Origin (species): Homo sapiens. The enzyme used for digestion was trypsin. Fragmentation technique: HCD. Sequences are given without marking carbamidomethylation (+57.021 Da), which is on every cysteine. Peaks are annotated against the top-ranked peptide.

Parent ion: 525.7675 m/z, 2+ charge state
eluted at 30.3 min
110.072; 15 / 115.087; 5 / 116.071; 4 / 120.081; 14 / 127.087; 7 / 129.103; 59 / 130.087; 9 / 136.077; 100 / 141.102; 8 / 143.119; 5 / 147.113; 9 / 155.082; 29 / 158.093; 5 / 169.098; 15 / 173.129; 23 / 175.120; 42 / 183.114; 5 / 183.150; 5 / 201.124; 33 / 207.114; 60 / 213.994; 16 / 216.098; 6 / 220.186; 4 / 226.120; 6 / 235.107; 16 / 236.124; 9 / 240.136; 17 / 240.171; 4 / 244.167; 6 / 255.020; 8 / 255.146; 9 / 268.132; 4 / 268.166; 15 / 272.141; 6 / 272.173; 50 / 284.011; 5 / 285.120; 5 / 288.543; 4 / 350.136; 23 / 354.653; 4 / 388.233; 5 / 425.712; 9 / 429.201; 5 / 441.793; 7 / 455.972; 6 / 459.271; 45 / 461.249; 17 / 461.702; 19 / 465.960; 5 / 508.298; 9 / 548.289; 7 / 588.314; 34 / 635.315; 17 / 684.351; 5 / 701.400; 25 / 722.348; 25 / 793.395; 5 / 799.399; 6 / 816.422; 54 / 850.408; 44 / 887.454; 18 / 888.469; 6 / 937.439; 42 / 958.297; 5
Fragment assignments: 175.12 [y1], 388.23 [y3], 459.27 [y4], 588.31 [y5], 701.40 [y6], 816.42 [y7], 235.11 [b2], 350.14 [b3], 158.09 [y1-NH3], 272.14 [y2-NH3], 799.40 [y7-NH3], 207.11 [a2], 429.20 [internal-ADLE], 136.08 [immonium Y]
ID: YADLEAVNR, probability 99%
Modified residues: none; Calculated monoisotopic mass: 1049.5142 Da; Error: +6.0 ppm; Matched intensity: 39%; Cleavages seen: 6 of 8; Observed mass: 1049.520 Da; Residues whose order the peaks leave open: Y1-A2, V7-N8